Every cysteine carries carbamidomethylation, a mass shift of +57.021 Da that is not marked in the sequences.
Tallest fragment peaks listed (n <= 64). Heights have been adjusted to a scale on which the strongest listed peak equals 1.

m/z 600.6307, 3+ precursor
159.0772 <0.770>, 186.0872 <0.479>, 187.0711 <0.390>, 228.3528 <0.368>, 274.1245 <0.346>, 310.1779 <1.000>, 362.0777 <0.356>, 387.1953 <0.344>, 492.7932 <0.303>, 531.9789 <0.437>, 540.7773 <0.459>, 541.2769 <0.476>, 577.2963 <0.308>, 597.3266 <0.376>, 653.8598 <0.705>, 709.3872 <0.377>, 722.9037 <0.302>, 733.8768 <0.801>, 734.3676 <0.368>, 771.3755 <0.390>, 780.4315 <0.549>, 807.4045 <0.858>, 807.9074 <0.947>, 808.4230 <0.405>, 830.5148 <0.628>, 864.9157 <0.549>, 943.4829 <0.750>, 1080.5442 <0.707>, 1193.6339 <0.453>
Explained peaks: 310.1779 = y2 +YK, 709.3872 = y6, 780.4315 = y7 +A, 943.4829 = y8 +Y, 1080.5442 = y9 +H, 540.7773 = y9(2+), 1193.6339 = y10 +I, 597.3266 = y10(2+), 653.8598 = y11(2+) +I, 733.8768 = y12(2+) +C, 807.4045 = y13(2+) +F, 864.9157 = y14(2+) +D, 187.0711 = b2 +AD, 159.0772 = a2, 541.2769 = y9(2+) M+1, 807.9074 = y13(2+) M+1
Candidate: ADFCIIHYAGKVDYK (very high, 99%)
Mods: only the fixed ones; Mass error: -0.5 ppm; Share of listed intensity explained: 67%; Order taken from the database: G10-D13, Y14-K15

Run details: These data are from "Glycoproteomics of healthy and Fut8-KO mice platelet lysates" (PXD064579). Origin (species): Mus musculus. The study checks by N-glycoproteomics whether knocking out Fut8, the enzyme that adds core fucose, removes core fucosylation from mouse platelet proteins. Platelet lysates from healthy wild-type mice (n = 3) and Fut8 knockout mice (n = 3) were compared. The sample: material: platelet lysate; extract: HILIC glycopeptide enrichment of tryptic peptides. The enzyme used for digestion was trypsin. Acquisition: HCD on Orbitrap Exploris 480.